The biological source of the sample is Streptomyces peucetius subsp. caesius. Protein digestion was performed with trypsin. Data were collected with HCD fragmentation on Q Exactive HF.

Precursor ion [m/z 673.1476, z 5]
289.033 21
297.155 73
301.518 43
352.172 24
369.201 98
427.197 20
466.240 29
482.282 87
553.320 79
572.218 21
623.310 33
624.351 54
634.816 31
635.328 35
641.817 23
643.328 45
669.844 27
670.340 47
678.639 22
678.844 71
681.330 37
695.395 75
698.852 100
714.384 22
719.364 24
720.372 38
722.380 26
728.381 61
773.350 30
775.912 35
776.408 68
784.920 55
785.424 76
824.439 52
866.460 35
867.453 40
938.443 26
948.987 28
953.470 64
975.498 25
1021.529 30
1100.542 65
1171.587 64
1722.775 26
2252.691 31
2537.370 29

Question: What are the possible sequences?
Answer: QMWHLLEPLHAVLYYAPQAFEEAAALGHR (confidence 99%)

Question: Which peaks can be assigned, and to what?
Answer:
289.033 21 ?
297.155 73 internal APQ
301.518 43 ?
352.172 24 y3-NH3
369.201 98 y3
427.197 20 ?
466.240 29 y13+++
482.282 87 y4
553.320 79 y5
572.218 21 ?
623.310 33 ?
624.351 54 y6
634.816 31 b10-NH3++
635.328 35 ?
641.817 23 y12-NH3++
643.328 45 b10++
669.844 27 b11-H2O++
670.340 47 b11-NH3++
678.639 22 ?
678.844 71 b11++
681.330 37 ?
695.395 75 y7
698.852 100 y13++
714.384 22 ?
719.364 24 b12-H2O++
720.372 38 ?
722.380 26 ?
728.381 61 b12++
773.350 30 ?
775.912 35 b13-H2O++
776.408 68 y21+++
784.920 55 b13++
785.424 76 b13++ 13C
824.439 52 y8
866.460 35 b14++
867.453 40 ?
938.443 26 b7
948.987 28 ?
953.470 64 y9
975.498 25 ?
1021.529 30 ?
1100.542 65 y10
1171.587 64 y11
1722.775 26 ?
2252.691 31 ?
2537.370 29 ?